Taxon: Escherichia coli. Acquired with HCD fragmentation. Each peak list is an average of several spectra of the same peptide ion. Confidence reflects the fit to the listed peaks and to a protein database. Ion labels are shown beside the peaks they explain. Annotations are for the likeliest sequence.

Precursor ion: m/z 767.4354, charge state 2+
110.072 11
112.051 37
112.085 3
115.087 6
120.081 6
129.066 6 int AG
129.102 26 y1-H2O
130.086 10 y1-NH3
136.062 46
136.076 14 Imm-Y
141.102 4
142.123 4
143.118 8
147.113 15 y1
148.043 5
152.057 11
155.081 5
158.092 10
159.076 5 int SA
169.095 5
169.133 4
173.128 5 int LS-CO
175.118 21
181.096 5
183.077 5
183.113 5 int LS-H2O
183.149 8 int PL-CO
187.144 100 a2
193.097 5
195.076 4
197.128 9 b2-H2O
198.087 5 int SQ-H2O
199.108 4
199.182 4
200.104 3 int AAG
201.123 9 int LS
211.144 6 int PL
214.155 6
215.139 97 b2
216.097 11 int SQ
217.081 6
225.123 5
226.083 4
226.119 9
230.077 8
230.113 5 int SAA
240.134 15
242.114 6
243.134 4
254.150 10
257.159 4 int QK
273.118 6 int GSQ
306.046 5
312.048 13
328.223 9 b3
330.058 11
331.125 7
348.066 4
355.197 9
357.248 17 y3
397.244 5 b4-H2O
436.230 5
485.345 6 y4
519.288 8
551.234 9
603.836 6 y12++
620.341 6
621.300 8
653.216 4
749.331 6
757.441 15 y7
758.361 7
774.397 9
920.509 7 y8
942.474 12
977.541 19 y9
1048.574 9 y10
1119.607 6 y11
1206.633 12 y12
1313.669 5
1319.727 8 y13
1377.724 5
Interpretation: TLLSAAGYGSQKPLK (confidence 0.99)
Share of listed intensity explained: 53%
Residues whose order the peaks leave open: T1-L2, G9-Q11, P13-L14